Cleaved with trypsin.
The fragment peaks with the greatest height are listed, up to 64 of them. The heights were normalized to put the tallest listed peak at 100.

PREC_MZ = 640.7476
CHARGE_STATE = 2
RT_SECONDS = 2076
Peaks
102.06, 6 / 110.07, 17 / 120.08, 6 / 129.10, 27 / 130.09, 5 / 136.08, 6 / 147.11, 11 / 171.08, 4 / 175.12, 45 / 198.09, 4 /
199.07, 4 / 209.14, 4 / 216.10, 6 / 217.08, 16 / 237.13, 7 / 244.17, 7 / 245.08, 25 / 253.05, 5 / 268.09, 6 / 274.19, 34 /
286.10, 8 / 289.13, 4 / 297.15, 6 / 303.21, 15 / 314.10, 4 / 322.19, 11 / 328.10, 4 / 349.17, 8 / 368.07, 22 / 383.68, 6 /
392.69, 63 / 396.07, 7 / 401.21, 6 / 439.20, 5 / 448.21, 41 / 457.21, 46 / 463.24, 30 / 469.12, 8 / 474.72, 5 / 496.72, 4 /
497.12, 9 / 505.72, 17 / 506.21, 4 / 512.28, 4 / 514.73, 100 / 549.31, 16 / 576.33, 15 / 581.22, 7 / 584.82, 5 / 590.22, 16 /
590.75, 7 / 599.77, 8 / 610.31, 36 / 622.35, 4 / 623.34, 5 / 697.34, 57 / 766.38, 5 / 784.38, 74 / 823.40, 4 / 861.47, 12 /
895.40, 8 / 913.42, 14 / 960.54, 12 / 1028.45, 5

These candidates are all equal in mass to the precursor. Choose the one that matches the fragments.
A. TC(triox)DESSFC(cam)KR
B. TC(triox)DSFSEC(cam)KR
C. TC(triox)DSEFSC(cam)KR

A (TC(triox)DESSFC(cam)KR). Looking at matched b and y ions, we get 16 for A, 10 for B and 12 for C.

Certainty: 0.90
Peak assignments:
- y(1), 175.12
- y(2), 303.21
- y(3), 463.24
- y(4), 610.31
- y(5), 697.34
- y(5)²⁺, 349.17
- y(6), 784.38
- y(6)²⁺, 392.69
- y(7), 913.42
- y(7)²⁺, 457.21
- y(8), 1028.45
- y(8)²⁺, 514.73
- y(9)²⁺, 590.22
- b(2), 253.05
- b(3), 368.07
- b(4), 497.12
- y(6)-H2O²⁺, 383.68
- y(7)-H2O, 895.40
- y(7)-H2O²⁺, 448.21
- y(8)-H2O²⁺, 505.72
- y(8)-NH3²⁺, 506.21
- y(9)-H2O²⁺, 581.22
- a(4), 469.12
- ES-H2O internal, 199.07
- ES internal, 217.08
- DE internal, 245.08
- C(cam)K internal, 289.13
- C(triox)DE internal, 396.07
- imm(E), 102.06
- imm(F), 120.08